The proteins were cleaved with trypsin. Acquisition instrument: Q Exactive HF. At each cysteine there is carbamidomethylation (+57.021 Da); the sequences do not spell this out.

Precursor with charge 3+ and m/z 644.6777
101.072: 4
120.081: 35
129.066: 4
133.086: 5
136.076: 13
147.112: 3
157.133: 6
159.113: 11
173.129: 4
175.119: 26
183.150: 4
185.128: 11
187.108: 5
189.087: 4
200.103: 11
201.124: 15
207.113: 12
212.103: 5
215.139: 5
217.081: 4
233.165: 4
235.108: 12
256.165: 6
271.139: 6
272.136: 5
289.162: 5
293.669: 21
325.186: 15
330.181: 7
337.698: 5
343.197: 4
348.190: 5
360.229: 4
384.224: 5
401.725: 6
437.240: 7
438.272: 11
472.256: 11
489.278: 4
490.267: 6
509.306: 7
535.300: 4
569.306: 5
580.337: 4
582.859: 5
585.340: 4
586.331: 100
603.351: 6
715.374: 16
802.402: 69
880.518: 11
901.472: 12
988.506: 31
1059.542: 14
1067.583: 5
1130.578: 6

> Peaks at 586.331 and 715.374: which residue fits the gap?
A residue mass of 129.043, that of glutamate (E), matches the observed gap of 129.043.

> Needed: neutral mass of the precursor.
A neutral mass of 1931.011 Da follows from (m/z − 1.00728) × 3.

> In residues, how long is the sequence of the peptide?
Residues: 19.

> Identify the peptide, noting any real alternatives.
FSIAALAQAASVSEPTVNR [very high, 99%]

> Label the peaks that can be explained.
101.07 [imm(Q)], 120.08 [imm(F)], 157.13 [internal IA-CO], 159.11 [internal SV-CO], 173.13 [internal SI-CO], 175.12 [y1], 185.13 [internal IA], 187.11 [internal SV], 189.09 [internal SE-CO], 200.10 [internal AQ], 201.12 [internal SI], 207.11 [a2], 217.08 [internal SE], 235.11 [b2], 256.17 [internal IAA], 271.14 [internal AQA], 272.14 [y2-NH3], 289.16 [y2], 293.67 [y5^2], 330.18 [b3-H2O], 343.20 [internal SIAA], 348.19 [b3], 384.22 [internal ALAQ], 472.26 [b5-H2O], 489.28 [y4], 490.27 [b5], 569.31 [y5-NH3], 585.34 [b6-H2O], 586.33 [y5], 603.35 [b6], 715.37 [y6], 802.40 [y7], 901.47 [y8], 988.51 [y9], 1059.54 [y10], 1130.58 [y11]